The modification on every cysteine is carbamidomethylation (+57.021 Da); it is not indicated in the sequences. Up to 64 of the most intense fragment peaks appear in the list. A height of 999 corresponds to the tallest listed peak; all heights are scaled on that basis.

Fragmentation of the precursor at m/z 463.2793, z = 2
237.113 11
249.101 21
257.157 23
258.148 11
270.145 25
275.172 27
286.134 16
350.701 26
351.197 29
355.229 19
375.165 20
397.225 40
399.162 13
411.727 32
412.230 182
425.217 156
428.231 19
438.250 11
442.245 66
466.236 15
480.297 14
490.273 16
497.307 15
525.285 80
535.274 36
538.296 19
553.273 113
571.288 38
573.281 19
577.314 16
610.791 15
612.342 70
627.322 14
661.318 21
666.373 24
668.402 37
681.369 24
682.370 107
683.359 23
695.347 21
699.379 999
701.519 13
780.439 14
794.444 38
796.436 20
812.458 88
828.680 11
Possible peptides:
* LISSLHQK - 99%
Molecular formula: C41H72N12O12
Theoretical neutral mass: 924.5393 Da
Bonds covered: 5 of 7
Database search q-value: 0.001
Organism: Flavobacterium johnsoniae
Fragment ions: y2 (275.17), y3 (412.23), y5 (612.34), y6 (699.38), y7 (812.46), y2-NH3 (258.15), y6-H2O (681.37), y7-H2O (794.44), int. SSLH (425.22)

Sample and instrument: The sample comes from Flavobacterium johnsoniae. Proteolytic enzyme: trypsin. The peptides were measured on timsTOF Pro.